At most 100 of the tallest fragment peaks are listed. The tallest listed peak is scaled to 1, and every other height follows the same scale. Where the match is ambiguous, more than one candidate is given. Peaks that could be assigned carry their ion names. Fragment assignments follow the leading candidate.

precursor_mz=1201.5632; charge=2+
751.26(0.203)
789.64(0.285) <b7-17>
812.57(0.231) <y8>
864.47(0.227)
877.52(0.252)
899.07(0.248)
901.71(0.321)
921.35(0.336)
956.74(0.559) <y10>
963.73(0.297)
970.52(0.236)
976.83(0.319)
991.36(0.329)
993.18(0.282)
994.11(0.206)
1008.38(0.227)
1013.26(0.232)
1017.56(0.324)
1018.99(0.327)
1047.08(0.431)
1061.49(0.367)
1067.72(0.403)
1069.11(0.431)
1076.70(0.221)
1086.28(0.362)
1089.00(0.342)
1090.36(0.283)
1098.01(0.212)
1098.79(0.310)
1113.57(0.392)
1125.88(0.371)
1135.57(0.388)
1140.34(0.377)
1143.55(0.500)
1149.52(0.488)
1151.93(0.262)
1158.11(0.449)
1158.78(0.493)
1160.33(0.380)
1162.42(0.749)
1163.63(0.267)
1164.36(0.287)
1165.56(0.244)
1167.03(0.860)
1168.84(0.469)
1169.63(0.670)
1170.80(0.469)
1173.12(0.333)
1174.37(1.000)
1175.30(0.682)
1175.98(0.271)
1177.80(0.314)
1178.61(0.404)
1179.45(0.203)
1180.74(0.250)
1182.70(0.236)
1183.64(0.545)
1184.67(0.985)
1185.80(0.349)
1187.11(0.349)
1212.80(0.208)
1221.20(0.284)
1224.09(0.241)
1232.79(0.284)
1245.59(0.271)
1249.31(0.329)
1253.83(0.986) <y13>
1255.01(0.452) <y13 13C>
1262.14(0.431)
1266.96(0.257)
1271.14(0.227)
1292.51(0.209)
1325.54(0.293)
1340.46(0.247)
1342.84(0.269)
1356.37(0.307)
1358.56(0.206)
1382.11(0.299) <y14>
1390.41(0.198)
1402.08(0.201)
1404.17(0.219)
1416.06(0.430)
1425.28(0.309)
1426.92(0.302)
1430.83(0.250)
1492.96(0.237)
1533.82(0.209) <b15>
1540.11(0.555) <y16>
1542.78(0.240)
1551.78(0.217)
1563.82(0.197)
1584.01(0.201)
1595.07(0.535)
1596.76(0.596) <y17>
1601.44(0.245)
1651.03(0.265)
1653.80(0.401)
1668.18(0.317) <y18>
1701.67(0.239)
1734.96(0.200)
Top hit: [Gln->pyro-Glu]-QIFSEFAGGTKPAESGYSGSGDVK
ID confidence: fairly high, 90%
Alternatives: n/a
Formula: C106H156N26O38 | Precursor error: +1.9 ppm | Bond coverage: 8 of 23 | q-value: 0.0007 | Neutral mass: 2401.112 Da

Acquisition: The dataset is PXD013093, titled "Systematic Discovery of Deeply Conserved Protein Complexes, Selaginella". Organism: Selaginella moellendorffii. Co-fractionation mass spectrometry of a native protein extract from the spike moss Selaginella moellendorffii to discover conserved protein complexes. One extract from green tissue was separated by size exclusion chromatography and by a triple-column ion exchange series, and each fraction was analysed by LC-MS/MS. Recorded for this sample: run type: fraction series; material: green tissue; extract: native protein extract, size exclusion chromatography; fraction: SEC fraction 06. enzyme=trypsin. Instrument | Orbitrap Fusion Lumos. Fragment masses are of low resolution, good to about 0.5 m/z.